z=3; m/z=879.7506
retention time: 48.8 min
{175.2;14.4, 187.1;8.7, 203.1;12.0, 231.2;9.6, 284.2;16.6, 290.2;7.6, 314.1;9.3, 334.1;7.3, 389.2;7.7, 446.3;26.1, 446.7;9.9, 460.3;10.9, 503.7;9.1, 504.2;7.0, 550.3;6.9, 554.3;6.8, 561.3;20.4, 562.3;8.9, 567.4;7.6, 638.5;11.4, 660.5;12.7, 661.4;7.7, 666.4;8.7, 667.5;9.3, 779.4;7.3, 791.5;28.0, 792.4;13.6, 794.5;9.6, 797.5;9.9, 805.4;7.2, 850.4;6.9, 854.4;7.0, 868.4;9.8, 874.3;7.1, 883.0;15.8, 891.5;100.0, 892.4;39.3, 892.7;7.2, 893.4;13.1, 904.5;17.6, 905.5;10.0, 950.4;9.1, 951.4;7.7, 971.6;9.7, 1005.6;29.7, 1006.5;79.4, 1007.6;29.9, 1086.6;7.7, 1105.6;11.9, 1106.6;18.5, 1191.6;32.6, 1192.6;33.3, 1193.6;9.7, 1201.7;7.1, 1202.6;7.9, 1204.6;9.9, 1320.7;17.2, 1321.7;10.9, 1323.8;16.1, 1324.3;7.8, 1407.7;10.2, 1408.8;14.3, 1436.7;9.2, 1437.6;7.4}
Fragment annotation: y1 at 175.2, y2 at 290.2, y3 at 389.2, y5 at 666.4, y6 at 794.5, y7 at 891.5, y7(2+) at 446.3, y8 at 1006.5, y8(2+) at 503.7, y9 at 1105.6, y10 at 1192.6, y11 at 1321.7, y12 at 1436.7, b2 at 231.2, b8 at 797.5, b9 at 868.4, b12 at 1201.7, b8-H2O at 779.4, a2 at 203.1, y7 M+1 at 892.4, y8 M+1 at 1007.6, y10 M+1 at 1193.6, y12 M+1 at 1437.6
Sequence: TEPGELGLASFVDESVDPQNYVDR
Certainty: 99%
Elemental formula: C114H173N29O43 | Calculated mass: 2636.2242 Da | Bonds covered: 14 of 23 | Protein match: Fibronectin type III domain protein (Nmar_1047, A9A3L1) | Protein positions: 769-792 | Taxon: Nitrosopumilus maritimus

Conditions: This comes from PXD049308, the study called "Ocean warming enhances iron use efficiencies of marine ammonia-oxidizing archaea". Derived from Nitrosopumilus maritimus SCM1. Digestion of the proteins employed trypsin. Which instrument? Orbitrap Fusion. Expect fragment mass errors of up to 0.5 m/z.